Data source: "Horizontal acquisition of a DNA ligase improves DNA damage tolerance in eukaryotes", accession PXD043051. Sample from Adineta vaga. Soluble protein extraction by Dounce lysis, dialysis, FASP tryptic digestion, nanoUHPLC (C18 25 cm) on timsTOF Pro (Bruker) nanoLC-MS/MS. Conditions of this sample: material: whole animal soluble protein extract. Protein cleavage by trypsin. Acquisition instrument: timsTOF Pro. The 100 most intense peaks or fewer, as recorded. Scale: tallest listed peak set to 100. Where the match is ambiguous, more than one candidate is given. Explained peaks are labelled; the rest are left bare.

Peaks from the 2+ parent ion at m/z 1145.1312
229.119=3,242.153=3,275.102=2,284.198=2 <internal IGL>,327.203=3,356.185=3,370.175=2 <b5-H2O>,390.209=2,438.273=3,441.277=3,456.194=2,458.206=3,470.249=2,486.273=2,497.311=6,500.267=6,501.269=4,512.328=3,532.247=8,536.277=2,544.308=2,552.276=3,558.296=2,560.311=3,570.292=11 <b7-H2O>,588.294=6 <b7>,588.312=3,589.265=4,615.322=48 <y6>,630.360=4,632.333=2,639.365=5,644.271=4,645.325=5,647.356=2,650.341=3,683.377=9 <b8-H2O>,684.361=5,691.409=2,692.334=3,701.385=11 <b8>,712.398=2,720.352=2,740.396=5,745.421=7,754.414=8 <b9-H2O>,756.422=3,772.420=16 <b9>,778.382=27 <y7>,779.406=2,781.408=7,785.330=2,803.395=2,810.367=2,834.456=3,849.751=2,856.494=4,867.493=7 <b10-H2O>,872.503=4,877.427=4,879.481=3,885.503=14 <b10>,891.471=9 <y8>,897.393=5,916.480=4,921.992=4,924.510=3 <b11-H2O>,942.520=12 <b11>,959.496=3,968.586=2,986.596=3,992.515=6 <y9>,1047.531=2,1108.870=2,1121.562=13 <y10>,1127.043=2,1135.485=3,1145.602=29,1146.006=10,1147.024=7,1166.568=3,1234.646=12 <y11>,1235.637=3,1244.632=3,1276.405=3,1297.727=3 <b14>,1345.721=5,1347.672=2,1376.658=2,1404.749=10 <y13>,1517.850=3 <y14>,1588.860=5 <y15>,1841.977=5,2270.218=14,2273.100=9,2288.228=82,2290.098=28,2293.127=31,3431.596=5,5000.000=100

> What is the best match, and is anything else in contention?
#1 STGAALSIAIGLLETLYPNTGAR (firm)

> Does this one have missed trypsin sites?
No, none.

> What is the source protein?
Protein transport protein SEC23 (EDS130_LOCUS9115, A0A813YPM8, Adineta ricciae), residues 268 to 290; the same sequence is also encoded elsewhere (other genes: 1).